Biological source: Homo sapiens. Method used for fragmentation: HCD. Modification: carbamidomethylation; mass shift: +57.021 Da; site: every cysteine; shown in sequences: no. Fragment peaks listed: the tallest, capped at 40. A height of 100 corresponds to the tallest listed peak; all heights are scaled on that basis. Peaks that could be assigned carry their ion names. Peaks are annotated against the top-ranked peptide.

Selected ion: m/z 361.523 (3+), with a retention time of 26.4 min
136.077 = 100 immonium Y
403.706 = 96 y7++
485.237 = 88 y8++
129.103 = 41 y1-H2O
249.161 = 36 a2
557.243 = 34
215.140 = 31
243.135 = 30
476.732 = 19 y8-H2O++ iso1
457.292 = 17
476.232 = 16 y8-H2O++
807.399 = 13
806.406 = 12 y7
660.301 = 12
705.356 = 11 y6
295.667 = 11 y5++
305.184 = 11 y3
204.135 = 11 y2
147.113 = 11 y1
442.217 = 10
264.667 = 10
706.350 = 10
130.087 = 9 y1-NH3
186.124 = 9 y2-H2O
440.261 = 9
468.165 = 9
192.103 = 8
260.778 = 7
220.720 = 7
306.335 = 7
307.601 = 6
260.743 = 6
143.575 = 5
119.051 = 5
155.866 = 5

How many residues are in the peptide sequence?
9 residues in total.

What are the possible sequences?
LYTDRETGK 99%